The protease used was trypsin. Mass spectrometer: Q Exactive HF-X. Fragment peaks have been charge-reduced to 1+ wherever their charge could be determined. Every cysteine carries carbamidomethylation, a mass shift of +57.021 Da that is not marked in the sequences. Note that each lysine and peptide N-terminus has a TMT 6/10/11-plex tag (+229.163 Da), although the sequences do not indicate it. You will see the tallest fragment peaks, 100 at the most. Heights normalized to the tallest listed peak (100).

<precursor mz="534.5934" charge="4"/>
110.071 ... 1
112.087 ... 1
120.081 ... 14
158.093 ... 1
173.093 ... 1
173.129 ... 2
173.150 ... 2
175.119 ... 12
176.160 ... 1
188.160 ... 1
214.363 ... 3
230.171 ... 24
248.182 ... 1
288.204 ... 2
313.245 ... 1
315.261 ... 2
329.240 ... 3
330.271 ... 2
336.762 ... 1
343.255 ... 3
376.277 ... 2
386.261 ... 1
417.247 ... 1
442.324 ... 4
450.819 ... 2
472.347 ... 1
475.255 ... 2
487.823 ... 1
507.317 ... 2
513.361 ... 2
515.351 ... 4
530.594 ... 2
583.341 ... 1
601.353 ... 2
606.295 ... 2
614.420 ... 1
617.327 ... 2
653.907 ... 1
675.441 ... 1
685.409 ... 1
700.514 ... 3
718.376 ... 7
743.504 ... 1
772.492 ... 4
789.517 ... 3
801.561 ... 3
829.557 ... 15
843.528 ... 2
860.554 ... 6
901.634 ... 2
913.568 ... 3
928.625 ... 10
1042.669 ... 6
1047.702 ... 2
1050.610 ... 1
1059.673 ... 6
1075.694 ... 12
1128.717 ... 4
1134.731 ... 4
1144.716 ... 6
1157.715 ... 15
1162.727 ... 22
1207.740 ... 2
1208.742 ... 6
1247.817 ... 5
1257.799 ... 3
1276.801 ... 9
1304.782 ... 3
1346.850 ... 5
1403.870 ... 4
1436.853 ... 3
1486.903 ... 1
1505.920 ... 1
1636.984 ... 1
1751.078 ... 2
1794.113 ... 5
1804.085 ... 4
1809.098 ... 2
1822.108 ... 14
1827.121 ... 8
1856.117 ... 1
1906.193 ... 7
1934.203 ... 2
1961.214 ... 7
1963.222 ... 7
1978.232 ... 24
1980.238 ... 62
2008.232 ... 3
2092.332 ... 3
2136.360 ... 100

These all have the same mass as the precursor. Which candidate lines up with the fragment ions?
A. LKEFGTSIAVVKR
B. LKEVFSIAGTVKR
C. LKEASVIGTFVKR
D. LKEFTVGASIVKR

LKEVFSIAGTVKR, labeled B. How many b and y ions match? 7 for A, 13 for B, 6 for C and 7 for D.

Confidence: 99%
Fragment ions: 230.171 (tag ion), 1162.727 (b6), 829.557 (b3), 120.081 (imm F), 175.119 (y1), 1075.694 (b5), 928.625 (b4), 1144.716 (b6-H2O), 1042.669 (y8-H2O), 860.554 (y6), 1346.850 (b8), 1403.870 (b9), 515.351 (y2-NH3), 772.492 (y5-NH3), 1134.731 (a6), 789.517 (y5), 343.255 (b1), 801.561 (a3), 1257.799 (b7-H2O), 700.514 (b2), 1047.702 (a5), 843.528 (y6-NH3), 315.261 (a1), 1207.740 (y9), 653.907 (y10^2), 158.093 (y1-NH3), 614.420 (y3-NH3), 112.087 (imm R-NH3), 1486.903 (b10-H2O)